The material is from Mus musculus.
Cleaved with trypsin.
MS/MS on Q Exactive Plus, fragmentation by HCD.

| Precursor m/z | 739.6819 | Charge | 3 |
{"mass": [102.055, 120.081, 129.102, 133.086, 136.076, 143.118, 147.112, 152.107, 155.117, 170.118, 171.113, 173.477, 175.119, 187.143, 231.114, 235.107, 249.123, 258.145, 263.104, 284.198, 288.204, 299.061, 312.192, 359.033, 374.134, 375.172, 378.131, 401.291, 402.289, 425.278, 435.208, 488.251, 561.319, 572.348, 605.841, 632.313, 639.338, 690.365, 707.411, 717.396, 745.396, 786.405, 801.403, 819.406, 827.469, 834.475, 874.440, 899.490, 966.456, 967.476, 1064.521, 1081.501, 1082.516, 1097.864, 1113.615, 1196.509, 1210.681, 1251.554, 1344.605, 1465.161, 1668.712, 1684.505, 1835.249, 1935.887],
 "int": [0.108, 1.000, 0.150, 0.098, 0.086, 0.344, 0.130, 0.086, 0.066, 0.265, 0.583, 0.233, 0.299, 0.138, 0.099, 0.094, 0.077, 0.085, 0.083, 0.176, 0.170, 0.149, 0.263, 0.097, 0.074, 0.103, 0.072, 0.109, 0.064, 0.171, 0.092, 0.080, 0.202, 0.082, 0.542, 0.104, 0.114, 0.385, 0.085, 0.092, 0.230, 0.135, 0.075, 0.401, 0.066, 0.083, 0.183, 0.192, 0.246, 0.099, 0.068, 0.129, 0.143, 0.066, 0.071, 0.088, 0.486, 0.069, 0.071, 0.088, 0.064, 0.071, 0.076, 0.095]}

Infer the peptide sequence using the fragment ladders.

The uncharged mass of the precursor at m/z 739.6819 (3+) is 2216.024 Da.

y ions read from the C-terminal end; the starting point is water plus a proton (19.018):
y1 175.119: +156.101 = R
y2 288.204: +113.085 = L/I
y3 401.291: +113.087 = L/I
y4 561.319: +160.028 = C(+57.02)
y5 690.365: +129.046 = E
y6 819.406: +129.041 = E
y7 966.456: +147.050 = F
y8 1081.501: +115.045 = D
y9 1196.509: +115.008 = D
From the end of the y ladder to the whole peptide (MH+): 1020.52 = a gap (residues unknown)

b ions, from the N-terminus, starting at a proton (1.007):
b2 258.145: +257.138 = a mass that would fit E + K, or R + T
b(n) 632.313: +374.168 = a gap (residues unknown)
b(n) 745.396: +113.083 = L/I
b(n) 874.440: +129.044 = E
b(n) 1251.554: +377.114 = a gap (residues unknown)

b 874.440 plus y 1196.509 differs from the neutral mass plus two protons by 147.09 = F

Partial sequence: <gap 257.138><gap 374.168>LEFDDFEEC[Carbamidomethyl]LLR. L = Leu or Ile.

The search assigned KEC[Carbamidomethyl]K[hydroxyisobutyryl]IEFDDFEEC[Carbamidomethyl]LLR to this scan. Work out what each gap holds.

KE accounts for the 257.138 gap (calc. 257.138).
C[Carbamidomethyl]K[hydroxyisobutyryl] accounts for the 374.168 gap (calc. 374.162).
The whole peptide comes to 2216.013 Da, against 2216.024 measured.

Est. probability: 90%
Labelled peaks: 175.119 -> y1 +R, 288.204 -> y2 +L, 401.291 -> y3 +L, 561.319 -> y4 +C[Carbamidomethyl], 690.365 -> y5 +E, 819.406 -> y6 +E, 966.456 -> y7 +F, 1081.501 -> y8 +D, 1196.509 -> y9 +D, 258.145 -> b2 +KE, 632.313 -> b4 +C[Carbamidomethyl]K[hydroxyisobutyryl], 745.396 -> b5 +I, 874.440 -> b6 +E, 1251.554 -> b9 +FDD, 801.403 -> y6-H2O, 717.396 -> a5, 378.131 -> int. FDD, 488.251 -> int. C[Carbamidomethyl]K[hydroxyisobutyryl]I, 102.055 -> imm(E), 120.081 -> imm(F)